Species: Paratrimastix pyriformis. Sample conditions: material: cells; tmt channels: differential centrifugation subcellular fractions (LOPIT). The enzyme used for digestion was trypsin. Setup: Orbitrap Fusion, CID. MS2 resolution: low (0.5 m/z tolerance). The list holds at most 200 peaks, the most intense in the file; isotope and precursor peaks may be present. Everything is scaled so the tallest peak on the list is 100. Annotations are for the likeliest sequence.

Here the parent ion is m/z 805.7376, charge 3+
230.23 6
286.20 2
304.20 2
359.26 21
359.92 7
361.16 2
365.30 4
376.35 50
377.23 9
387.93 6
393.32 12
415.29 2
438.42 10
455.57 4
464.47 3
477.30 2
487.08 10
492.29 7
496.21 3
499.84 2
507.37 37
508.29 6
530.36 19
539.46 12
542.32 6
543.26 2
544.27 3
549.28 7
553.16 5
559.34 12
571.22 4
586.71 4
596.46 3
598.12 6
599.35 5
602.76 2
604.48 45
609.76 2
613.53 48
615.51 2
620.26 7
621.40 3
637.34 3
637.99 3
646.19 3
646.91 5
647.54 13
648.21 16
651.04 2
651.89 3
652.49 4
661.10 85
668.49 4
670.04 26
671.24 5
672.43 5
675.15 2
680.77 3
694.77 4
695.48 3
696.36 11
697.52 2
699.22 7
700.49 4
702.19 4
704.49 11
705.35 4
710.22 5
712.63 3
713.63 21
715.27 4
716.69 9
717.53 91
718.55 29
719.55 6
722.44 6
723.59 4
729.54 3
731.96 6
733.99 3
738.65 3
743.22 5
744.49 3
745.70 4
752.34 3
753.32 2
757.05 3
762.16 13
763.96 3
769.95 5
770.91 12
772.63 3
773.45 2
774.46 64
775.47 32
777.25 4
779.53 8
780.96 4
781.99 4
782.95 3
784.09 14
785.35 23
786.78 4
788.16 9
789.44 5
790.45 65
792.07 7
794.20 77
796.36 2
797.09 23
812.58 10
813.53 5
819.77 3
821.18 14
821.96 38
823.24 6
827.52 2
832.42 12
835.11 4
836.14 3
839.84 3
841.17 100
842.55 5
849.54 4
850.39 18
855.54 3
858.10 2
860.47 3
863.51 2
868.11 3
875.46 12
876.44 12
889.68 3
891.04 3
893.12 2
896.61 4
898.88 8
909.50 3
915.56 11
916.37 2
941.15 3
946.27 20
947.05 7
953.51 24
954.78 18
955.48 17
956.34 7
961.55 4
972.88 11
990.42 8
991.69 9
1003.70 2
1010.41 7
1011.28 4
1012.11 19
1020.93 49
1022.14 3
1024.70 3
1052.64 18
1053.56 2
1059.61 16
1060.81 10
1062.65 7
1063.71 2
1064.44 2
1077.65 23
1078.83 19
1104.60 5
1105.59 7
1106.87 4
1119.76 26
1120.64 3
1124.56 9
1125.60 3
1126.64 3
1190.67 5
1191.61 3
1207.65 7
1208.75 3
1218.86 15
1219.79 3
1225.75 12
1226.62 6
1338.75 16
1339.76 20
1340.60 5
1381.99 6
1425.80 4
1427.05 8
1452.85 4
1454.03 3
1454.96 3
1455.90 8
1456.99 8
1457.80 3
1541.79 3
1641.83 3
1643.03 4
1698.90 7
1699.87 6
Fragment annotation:
* 376.35 = y1 +K[TMT6plex]
* 507.37 = y2 +M
* 717.53 = y4 +PL
* 774.46 = y5 +G
* 875.46 = y6 +T
* 438.42 = y6^2+
* 1077.65 = y8 +SD
* 539.46 = y8^2+
* 1190.67 = y9 +L
* 731.96 = y12^2+ +GNT
* 415.29 = b2 +[TMT6plex]-GQ
* 790.45 = b5 +MDE
* 953.51 = b6 +Y
* 1124.56 = b8 +GN
* 613.53 = b9^2+ +T
* 1338.75 = b10 +L
* 670.04 = b10^2+
* 1425.80 = b11 +S
* 713.63 = b11^2+
* 770.91 = b12^2+ +D
* 1641.83 = b13 +T
* 1698.90 = b14 +G
* 898.88 = b15^2+ +P
* 1020.93 = b17^2+ +LM
* 1059.61 = y8-H2O
* 604.48 = b9-H2O^2+
* 661.10 = b10-H2O^2+
* 704.49 = b11-H2O^2+
* 812.58 = b13-H2O^2+
* 841.17 = b14-H2O^2+
* 359.26 = y1-NH3 or y4^2+
* 377.23 = y1 isotope
* 508.29 = y2 isotope
* 718.55 = y4 isotope
* 775.47 = y5 isotope
* 1078.83 = y8 isotope
* 1125.60 = b8 isotope
* 1191.61 = y9 isotope
* 1699.87 = b14 isotope
Peptide: [TMT6plex]-GQMDEYGNTLSDTGPLMK[TMT6plex]
Match confidence: 0.99
Mods: a TMT 6/10/11-plex tag on the N-terminus and a TMT 6/10/11-plex tag on K18 | Elemental formula: C97[13C]8H169N23[15N]2O35S2 | Error: +1.9 ppm | Intensity explained: 48% | Cleavages seen: 13 of 17 | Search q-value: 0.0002 | Species: Paratrimastix pyriformis | Precursor neutral mass: 2414.191 Da